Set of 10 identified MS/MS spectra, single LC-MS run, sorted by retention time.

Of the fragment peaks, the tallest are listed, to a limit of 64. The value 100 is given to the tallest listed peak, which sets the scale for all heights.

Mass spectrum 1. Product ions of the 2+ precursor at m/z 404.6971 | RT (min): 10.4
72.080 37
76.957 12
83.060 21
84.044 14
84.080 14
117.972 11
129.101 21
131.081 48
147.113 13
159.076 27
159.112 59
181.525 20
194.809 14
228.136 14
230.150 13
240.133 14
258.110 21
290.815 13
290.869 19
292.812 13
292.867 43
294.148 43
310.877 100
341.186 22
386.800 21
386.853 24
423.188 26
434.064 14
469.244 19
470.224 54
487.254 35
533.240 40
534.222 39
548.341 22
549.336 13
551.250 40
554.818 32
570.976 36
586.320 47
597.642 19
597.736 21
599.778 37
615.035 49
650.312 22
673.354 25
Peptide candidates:
1) ASVQEM[Oxidation]K, 0.99
Modified residues: oxidation on M6 | Monoisotopic mass: 807.3797 Da | Error: -0.0 ppm | Intensity explained: 41% | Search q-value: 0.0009 | Measured neutral mass: 807.380 Da
Peaks accounted for: 72.080 is imm V | 84.044 is imm E-H2O | 84.080 is imm K-NH3 | 129.101 is y1-H2O | 131.081 is a2 | 147.113 is y1 | 159.076 is b2 | 230.150 is a3 | 240.133 is b3-H2O | 294.148 is y2 | 423.188 is y3 | 487.254 is y4-CH4SO | 533.240 is y4-H2O | 534.222 is y4-NH3 | 551.250 is y4 | 586.320 is y5-CH4SO | 650.312 is y5 | 673.354 is y6-CH4SO

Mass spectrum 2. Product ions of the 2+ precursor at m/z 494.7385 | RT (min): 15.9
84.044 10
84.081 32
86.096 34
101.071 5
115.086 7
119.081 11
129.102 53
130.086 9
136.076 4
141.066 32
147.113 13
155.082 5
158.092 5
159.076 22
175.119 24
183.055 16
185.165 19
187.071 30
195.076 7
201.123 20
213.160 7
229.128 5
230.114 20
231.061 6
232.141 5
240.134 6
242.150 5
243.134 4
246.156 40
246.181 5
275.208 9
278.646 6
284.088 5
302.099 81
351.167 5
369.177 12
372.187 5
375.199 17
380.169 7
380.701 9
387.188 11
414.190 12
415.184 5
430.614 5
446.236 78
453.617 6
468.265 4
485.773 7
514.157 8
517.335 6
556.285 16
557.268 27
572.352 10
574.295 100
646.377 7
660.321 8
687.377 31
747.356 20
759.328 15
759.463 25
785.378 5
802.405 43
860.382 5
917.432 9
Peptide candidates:
1) ADDLQAEAR, 0.99
Modified residues: none | Monoisotopic mass: 987.4621 Da | Error: +0.3 ppm | Intensity explained: 57% | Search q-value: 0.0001 | Measured neutral mass: 987.462 Da
Peaks accounted for: 84.044 is imm E-H2O | 86.096 is imm L/I | 101.071 is imm Q | 158.092 is y1-NH3 | 159.076 is a2 | 175.119 is y1 | 187.071 is b2 | 229.128 is y2-NH3 | 231.061 is internal-DD | 242.150 is internal-LQ | 246.156 is y2 | 278.646 is y5-H2O++ | 284.088 is b3-H2O | 302.099 is b3 | 375.199 is y3 | 387.188 is a4 | 415.184 is b4 | 446.236 is y4 | 556.285 is y5-H2O | 557.268 is y5-NH3 | 574.295 is y5 | 687.377 is y6 | 785.378 is y7-NH3 | 802.405 is y7 | 917.432 is y8

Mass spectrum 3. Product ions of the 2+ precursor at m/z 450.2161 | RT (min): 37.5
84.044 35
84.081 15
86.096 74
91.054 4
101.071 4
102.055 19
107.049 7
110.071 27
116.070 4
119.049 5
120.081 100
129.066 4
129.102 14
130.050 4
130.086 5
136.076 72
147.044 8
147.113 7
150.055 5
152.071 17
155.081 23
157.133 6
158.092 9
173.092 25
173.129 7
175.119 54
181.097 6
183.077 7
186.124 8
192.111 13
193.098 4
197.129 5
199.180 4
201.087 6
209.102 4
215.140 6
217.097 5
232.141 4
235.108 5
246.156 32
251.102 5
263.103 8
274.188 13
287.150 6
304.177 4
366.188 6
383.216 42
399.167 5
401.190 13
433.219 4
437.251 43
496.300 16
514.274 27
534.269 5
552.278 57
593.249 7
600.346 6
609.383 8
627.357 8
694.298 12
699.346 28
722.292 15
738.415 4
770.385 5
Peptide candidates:
1) EAFDYVR, 0.99
Modified residues: none | Monoisotopic mass: 898.4185 Da | Error: -0.9 ppm | Intensity explained: 49% | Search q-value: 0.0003 | Measured neutral mass: 898.418 Da
Peaks accounted for: 84.044 is imm E-H2O | 102.055 is a1 | 120.081 is imm F | 136.076 is imm Y | 158.092 is y1-NH3 | 173.092 is a2 | 175.119 is y1 | 183.077 is b2-H2O | 201.087 is b2 | 235.108 is internal-FD-CO | 263.103 is internal-FD | 274.188 is y2 | 437.251 is y3 | 534.269 is y4-H2O | 552.278 is y4 | 699.346 is y5 | 770.385 is y6

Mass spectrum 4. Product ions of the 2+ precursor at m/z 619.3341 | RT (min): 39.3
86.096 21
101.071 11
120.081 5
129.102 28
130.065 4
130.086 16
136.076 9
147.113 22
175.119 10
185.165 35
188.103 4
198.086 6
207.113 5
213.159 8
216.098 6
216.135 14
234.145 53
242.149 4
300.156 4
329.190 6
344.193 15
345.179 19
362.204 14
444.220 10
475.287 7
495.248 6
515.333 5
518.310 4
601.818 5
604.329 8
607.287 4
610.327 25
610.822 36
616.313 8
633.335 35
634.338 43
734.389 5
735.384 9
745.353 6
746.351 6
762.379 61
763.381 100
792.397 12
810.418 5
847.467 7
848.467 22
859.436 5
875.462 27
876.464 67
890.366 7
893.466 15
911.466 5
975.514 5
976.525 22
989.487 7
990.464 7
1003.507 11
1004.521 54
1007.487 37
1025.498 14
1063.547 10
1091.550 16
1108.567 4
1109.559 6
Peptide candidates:
1) RLTFDEIQSK as its M+1 isotope, 0.90
Modified residues: none | Monoisotopic mass: 1235.6510 Da | Intensity explained: 58% | Measured neutral mass: 1236.654 Da (M+1 peak)
Peaks accounted for: 86.096 is imm L/I | 101.071 is imm Q | 120.081 is imm F | 129.102 is y1-H2O | 130.086 is y1-NH3 | 147.113 is y1 | 216.135 is y2-H2O | 234.145 is y2 | 344.193 is y3-H2O | 345.179 is y3-NH3 | 362.204 is y3 | 475.287 is y4 | 518.310 is b4 | 604.329 is y5 | 616.313 is b5-NH3 | 633.335 is b5 | 634.338 is b5 isotope | 734.389 is a6 | 745.353 is b6-NH3 | 746.351 is b6-NH3 isotope | 762.379 is b6 | 763.381 is b6 isotope | 847.467 is a7 | 848.467 is a7 isotope | 875.462 is b7 | 876.464 is b7 isotope

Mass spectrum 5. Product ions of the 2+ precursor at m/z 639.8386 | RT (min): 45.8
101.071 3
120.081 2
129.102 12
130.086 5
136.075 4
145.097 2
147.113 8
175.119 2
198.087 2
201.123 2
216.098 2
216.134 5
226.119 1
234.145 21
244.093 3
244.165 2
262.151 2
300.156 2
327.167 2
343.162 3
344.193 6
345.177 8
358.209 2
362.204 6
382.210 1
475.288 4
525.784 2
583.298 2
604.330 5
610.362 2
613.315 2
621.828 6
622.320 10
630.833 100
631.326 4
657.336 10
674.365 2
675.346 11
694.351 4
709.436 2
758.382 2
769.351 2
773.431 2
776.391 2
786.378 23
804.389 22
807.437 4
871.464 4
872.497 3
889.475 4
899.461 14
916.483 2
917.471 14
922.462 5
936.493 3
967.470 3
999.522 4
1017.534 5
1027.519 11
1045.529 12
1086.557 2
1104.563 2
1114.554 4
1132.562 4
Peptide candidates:
1) IDKDLGEVSFR, 0.98
Modified residues: none | Monoisotopic mass: 1277.6616 Da | Error: +0.8 ppm | Intensity explained: 31% | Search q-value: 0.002 | Measured neutral mass: 1277.663 Da
Peaks accounted for: 120.081 is imm F | 175.119 is y1 | 201.123 is a2 | 300.156 is internal-LGE | 525.784 is y9++ | 583.298 is y10++ | 630.833 is p-H2O++ | 631.326 is p-NH3++ | 694.351 is y6 | 807.437 is y7 | 922.462 is y8 | 1086.557 is b10-H2O | 1104.563 is b10

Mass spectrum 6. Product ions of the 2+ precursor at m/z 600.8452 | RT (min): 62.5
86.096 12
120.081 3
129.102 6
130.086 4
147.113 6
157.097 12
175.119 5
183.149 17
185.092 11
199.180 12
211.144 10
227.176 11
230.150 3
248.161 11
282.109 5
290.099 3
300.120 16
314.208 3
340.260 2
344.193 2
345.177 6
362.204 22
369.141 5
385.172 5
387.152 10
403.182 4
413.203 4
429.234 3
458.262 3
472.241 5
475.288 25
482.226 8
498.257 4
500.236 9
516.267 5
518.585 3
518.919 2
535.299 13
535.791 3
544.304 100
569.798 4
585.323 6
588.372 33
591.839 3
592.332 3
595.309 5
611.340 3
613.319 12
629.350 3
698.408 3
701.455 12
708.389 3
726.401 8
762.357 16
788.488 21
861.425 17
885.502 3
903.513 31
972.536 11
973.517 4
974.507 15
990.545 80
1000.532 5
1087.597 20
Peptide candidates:
1) LPSDSILLNTK, 0.99
Modified residues: none | Monoisotopic mass: 1199.6762 Da | Error: -0.3 ppm | Intensity explained: 83% | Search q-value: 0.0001 | Measured neutral mass: 1199.676 Da
Peaks accounted for: 86.096 is imm L/I | 129.102 is y1-H2O | 130.086 is y1-NH3 | 147.113 is y1 | 157.097 is internal-PS-CO | 183.149 is a2 | 185.092 is internal-PS | 211.144 is b2 | 230.150 is y2-H2O | 248.161 is y2 | 282.109 is internal-PSD-H2O | 290.099 is internal-SDS | 300.120 is internal-PSD | 314.208 is internal-SIL | 344.193 is y3-H2O | 345.177 is y3-NH3 | 362.204 is y3 | 387.152 is internal-PSDS | 403.182 is internal-SDSI | 413.203 is b4 | 429.234 is internal-DSIL | 458.262 is y4-NH3 | 472.241 is a5 | 475.288 is y4 | 482.226 is b5-H2O | 500.236 is b5 | 535.299 is y10-H2O++ | 535.791 is y10-NH3++ | 544.304 is y10++ | 585.323 is a6 | 588.372 is y5 | 591.839 is p-H2O++ | 592.332 is p-NH3++ | 595.309 is b6-H2O | 613.319 is b6 | 698.408 is a7 | 701.455 is y6 | 708.389 is b7-H2O | 726.401 is b7 | 788.488 is y7 | 885.502 is y8-H2O | 903.513 is y8 | 972.536 is y9-H2O | 973.517 is y9-NH3 | 990.545 is y9 | 1087.597 is y10
Likely interfering peptide: LLIVC[Carbamidomethyl]QEGLR [z=2] - 175.119 is y1 | 227.176 is b2 | 340.260 is b3 | 762.357 is y6 | 861.425 is y7 | 974.507 is y8

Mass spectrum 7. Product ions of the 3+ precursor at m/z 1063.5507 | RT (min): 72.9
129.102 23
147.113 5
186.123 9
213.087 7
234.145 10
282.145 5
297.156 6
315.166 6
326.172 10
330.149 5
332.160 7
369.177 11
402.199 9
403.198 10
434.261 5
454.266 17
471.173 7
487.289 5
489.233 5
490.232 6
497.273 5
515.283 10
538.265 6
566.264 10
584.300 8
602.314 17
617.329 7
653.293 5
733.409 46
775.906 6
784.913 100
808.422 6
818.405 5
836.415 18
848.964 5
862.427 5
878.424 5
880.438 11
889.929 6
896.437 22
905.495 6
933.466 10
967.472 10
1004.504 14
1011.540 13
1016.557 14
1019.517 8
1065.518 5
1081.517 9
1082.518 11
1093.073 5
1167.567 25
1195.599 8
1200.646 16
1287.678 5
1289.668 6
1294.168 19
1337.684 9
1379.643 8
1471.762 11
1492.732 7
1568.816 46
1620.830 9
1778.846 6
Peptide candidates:
1) GKESLSPYAAYPDLKPPSSPSPSVPTTSLSK, 0.99
Modified residues: none | Monoisotopic mass: 3187.6289 Da | Error: +0.4 ppm | Intensity explained: 77% | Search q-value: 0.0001 | Measured neutral mass: 3187.630 Da
Peaks accounted for: 129.102 is y1-H2O | 147.113 is y1 | 186.123 is b2 | 213.087 is internal-PD | 234.145 is y2 | 282.145 is internal-PPS | 297.156 is b3-H2O | 315.166 is b3 | 326.172 is internal-PDL | 332.160 is internal-PYA | 369.177 is internal-PPSS | 402.199 is b4 | 403.198 is internal-PYAA | 434.261 is y4 | 454.266 is internal-PDLK | 487.289 is a5 | 489.233 is internal-YPDL | 497.273 is b5-H2O | 515.283 is b5 | 566.264 is internal-PYAAY | 584.300 is b6-H2O | 602.314 is b6 | 733.409 is y7 | 775.906 is y16-H2O++ | 784.913 is y16++ | 848.964 is y17++ | 862.427 is b8 | 905.495 is y18++ | 933.466 is b9 | 1004.504 is b10 | 1011.540 is y20++ | 1016.557 is y10 | 1093.073 is y21++ | 1167.567 is b11 | 1200.646 is y12 | 1287.678 is y13 | 1294.168 is y25++ | 1337.684 is y26++ | 1379.643 is b13 | 1471.762 is y15 | 1492.732 is b14 | 1568.816 is y16 | 1620.830 is b15

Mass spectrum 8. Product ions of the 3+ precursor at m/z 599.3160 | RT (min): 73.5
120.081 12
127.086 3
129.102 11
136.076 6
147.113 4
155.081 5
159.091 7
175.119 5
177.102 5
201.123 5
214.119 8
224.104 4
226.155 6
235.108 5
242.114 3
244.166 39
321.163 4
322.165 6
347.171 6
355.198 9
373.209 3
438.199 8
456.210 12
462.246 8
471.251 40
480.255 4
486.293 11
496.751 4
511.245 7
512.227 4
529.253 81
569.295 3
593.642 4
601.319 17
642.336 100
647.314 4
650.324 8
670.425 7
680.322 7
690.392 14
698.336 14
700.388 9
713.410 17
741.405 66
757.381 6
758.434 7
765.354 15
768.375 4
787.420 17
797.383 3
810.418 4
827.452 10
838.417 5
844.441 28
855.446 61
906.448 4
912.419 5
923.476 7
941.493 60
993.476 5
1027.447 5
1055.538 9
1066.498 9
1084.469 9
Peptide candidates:
1) RWADIVNPGSVDIEPK, 0.99
Modified residues: none | Monoisotopic mass: 1794.9264 Da | Error: -0.2 ppm | Intensity explained: 79% | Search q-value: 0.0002 | Measured neutral mass: 1794.926 Da
Peaks accounted for: 127.086 is internal-PG-CO | 129.102 is y1-H2O | 147.113 is y1 | 155.081 is internal-PG | 159.091 is imm W | 214.119 is internal-VN | 224.104 is internal-PGS-H2O | 226.155 is y2-H2O | 242.114 is internal-PGS | 244.166 is y2 | 355.198 is y3-H2O | 373.209 is y3 | 456.210 is internal-PGSVD | 462.246 is y9-H2O++ | 471.251 is y9++ | 486.293 is y4 | 496.751 is b9-NH3++ | 511.245 is b4-H2O | 512.227 is b4-NH3 | 529.253 is b4 | 569.295 is y11-NH3++ | 593.642 is p-NH3+++ | 601.319 is y5 | 642.336 is b5 | 647.314 is b12-NH3++ | 700.388 is y6 | 713.410 is a6 | 741.405 is b6 | 768.375 is b14-NH3++ | 787.420 is y7 | 827.452 is a7 | 838.417 is b7-NH3 | 844.441 is y8 | 855.446 is b7 | 923.476 is y9-H2O | 941.493 is y9 | 1055.538 is y10

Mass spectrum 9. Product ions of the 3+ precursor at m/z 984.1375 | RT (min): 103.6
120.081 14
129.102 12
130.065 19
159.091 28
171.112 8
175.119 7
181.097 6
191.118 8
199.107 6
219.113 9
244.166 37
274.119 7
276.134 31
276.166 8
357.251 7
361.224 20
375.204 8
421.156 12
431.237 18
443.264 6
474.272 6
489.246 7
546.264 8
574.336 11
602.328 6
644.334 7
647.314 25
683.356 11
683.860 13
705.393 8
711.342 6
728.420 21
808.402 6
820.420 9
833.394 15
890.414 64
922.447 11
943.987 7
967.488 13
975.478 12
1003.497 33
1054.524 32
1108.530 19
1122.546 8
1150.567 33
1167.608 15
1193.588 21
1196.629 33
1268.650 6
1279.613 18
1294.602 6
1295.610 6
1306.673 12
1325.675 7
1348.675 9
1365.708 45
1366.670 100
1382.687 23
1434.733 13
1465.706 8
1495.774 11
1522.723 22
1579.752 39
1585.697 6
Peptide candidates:
1) KVTNFAM[Oxidation]GGWWSGM[Oxidation]PTLSFDNSFLPK, 0.99
Modified residues: oxidation on M7 and oxidation on M14 | Monoisotopic mass: 2949.3830 Da | Error: +2.6 ppm | Intensity explained: 30% | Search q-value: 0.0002 | Measured neutral mass: 2949.391 Da
Peaks accounted for: 120.081 is imm F | 129.102 is y1-H2O | 159.091 is imm W | 244.166 is y2 | 357.251 is y3 | 443.264 is b4 | 683.356 is y12++ | 683.860 is y12++ isotope | 705.393 is y6 | 808.402 is b7 | 820.420 is y7 | 922.447 is b9 | 967.488 is y8 | 1054.524 is y9 | 1108.530 is b10 | 1167.608 is y10 | 1268.650 is y11 | 1294.602 is b11 | 1295.610 is b11 isotope | 1348.675 is y12-NH3 | 1365.708 is y12 | 1585.697 is b14
Likely interfering peptide: FAGIGGVSEFLGWTDQQR [z=2] - 175.119 is y1 | 219.113 is b2 | 276.134 is b3 | 431.237 is y3 | 546.264 is y4 | 602.328 is b7 | 647.314 is y5 | 833.394 is y6 | 890.414 is y7 | 1003.497 is y8 | 1150.567 is y9 | 1279.613 is y10 | 1465.706 is y12 | 1522.723 is y13 | 1579.752 is y14

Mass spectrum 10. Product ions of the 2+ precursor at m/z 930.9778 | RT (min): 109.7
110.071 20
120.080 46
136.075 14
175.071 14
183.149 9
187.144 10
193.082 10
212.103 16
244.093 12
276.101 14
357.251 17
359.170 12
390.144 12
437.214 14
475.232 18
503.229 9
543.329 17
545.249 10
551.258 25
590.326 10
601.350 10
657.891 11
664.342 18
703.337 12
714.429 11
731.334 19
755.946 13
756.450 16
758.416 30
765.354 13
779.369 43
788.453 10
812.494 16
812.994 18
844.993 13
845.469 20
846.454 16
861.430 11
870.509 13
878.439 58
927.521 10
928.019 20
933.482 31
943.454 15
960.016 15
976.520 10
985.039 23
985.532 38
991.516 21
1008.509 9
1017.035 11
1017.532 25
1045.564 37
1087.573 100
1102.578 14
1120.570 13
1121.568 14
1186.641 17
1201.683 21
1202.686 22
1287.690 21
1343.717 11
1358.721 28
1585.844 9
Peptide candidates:
1) M[Oxidation]QGGIATVPGFGWWPIK, 0.99
Modified residues: oxidation on M1 | Monoisotopic mass: 1859.9393 Da | Error: +1.0 ppm | Intensity explained: 30% | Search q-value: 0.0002 | Measured neutral mass: 1859.941 Da
Peaks accounted for: 120.080 is imm F | 212.103 is b2-CH4SO | 276.101 is b2 | 357.251 is y3 | 359.170 is internal-PGFG | 390.144 is b4 | 475.232 is a5 | 503.229 is b5 | 543.329 is y4 | 545.249 is internal-PGFGW | 731.334 is internal-PGFGWW | 1087.573 is y9 | 1186.641 is y10 | 1287.690 is y11 | 1358.721 is y12 | 1585.844 is y15

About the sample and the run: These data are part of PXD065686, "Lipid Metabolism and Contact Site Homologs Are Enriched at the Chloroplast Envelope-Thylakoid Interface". The origin of the sample is Lathyrus oleraceus. Recorded for this sample: material: chloroplast membrane fraction; extract: sucrose gradient membrane fraction, in-gel tryptic digest. The proteins had been digested by trypsin. Recorded on Orbitrap Eclipse.